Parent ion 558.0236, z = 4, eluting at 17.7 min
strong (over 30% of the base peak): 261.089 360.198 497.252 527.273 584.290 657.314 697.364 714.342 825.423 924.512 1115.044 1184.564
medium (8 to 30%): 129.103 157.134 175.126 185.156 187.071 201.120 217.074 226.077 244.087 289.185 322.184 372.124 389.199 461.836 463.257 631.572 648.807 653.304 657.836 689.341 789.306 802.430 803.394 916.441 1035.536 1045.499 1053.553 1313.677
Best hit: KKMEGDLNEMEVQLSHANR [0.99]
PTMs: none
Molecular formula: C91H153N29O32S2
Share of listed intensity explained: 73%
Backbone bonds with an ion: 12 of 18
Protein: Myosin heavy chain, fast skeletal muscle (LOC127352666, A0A8C4HIK8)
Position in protein: 1621-1639
Taxon: Dicentrarchus labrax
Measured neutral mass: 2228.065 Da
Residues the ladder does not order: M3-D6, A17-R19
Explained peaks:
b2++	129.103
int. EG	187.071
int. ME	261.089
y3	360.198
y4	497.252
y9++	527.273
y5	584.290
y11-NH3++	648.807
b11++	653.304
y11++	657.314
b6	689.341
y6	697.364
y12++	714.342
y7	825.423
b8	916.441
y8	924.512
y9-H2O	1035.536
b9	1045.499
y9	1053.553
prec++	1115.044
y10	1184.564

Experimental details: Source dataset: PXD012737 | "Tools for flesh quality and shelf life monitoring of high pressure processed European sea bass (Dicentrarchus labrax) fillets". The material is from Dicentrarchus labrax. Sample conditions: run type: pooled QC. Digestion enzyme: trypsin. Mass spectrometer used: TripleTOF 5600.